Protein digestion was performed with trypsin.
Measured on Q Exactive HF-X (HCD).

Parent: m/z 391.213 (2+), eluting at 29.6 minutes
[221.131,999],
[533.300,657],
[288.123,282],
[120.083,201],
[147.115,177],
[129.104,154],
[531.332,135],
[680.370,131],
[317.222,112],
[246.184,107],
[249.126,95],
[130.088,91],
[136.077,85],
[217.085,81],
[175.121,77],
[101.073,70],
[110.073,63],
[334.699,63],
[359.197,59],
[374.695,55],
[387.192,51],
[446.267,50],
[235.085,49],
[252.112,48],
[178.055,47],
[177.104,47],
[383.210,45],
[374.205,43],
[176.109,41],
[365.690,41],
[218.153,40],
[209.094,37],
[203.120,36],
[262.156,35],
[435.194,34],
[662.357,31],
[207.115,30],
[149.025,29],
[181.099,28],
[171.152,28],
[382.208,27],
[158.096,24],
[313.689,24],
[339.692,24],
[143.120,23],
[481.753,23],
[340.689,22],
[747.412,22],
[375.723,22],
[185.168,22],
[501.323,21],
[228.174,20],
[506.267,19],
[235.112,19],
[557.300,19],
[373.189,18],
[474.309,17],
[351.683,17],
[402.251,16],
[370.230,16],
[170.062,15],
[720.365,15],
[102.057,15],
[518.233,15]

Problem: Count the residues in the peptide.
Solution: Residue count: 7.

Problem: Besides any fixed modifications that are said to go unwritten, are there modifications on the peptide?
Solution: No.

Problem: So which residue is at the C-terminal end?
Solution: The residue is lysine (K).

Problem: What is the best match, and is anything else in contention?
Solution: {"TFSEAVK": "99%"}

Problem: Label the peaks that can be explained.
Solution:
102.057 immonium E
120.083 immonium F
129.104 y1-H2O
130.088 y1-NH3
147.115 y1
207.115 int(FS-CO)
217.085 int(SE)
221.131 a2
228.174 y2-H2O
235.112 int(FS)
246.184 y2
249.126 b2
288.123 int(SEA)
317.222 y3
340.689 y6++
382.208 parent-H2O++
387.192 int(SEAV)
435.194 int(FSEA)
446.267 y4
518.233 b5-H2O
533.300 y5
662.357 y6-H2O
680.370 y6

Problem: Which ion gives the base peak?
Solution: The ion a2 gives the peak at m/z 221.131; it corresponds to the first 2 residues (TF), charge 1+, minus CO.

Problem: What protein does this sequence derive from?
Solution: NADH:ubiquinone reductase (non-electrogenic) (KII88_06460, A0AB35G001, Leuconostoc gelidum), residues 349 to 355 (shared; other genes: 1).